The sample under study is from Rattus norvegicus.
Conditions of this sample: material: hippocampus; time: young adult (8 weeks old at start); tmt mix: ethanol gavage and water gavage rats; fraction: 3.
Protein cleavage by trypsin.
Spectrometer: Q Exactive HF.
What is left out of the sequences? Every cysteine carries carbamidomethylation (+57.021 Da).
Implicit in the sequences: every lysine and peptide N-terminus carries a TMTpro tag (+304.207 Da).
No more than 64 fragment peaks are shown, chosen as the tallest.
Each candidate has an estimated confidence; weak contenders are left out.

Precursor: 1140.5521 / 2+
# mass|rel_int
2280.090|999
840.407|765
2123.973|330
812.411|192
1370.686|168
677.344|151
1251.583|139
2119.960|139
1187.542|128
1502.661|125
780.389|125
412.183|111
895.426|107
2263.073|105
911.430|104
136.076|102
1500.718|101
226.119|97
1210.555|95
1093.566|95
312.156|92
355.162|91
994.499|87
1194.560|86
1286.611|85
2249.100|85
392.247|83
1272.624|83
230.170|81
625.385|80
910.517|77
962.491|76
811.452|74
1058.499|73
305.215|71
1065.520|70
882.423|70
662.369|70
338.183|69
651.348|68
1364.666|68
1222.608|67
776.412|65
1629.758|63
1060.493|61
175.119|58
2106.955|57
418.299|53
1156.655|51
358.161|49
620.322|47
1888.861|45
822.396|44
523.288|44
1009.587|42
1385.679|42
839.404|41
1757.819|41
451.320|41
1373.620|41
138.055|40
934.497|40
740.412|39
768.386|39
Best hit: SMQEMFEVVSNVQEYR
Reliability: 99%
Mods: only the fixed ones | Elemental formula: C92[13C]7H155N23[15N]2O32S2 | Calculated mass: 2279.0887 Da | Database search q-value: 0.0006 | Taxon: Rattus norvegicus | Measured neutral mass: 2279.090 Da | Order not fixed by the main ion series: S10-E14
Identified fragments: Imm-Y at 136.076, y1 at 175.119, tag ion at 305.215, y2 at 338.183, b1 at 392.247, b2 at 523.288, b3 at 651.348, b4 at 780.389, y7 at 895.426, b5 at 911.430, y8 at 994.499, b6 at 1058.499, y9 at 1093.566, b7 at 1187.542, y10 at 1222.608, b8 at 1286.611, b9 at 1385.679, y12 at 1500.718, y13 at 1629.758, y14 at 1757.819, y15 at 1888.861, prec at 2280.090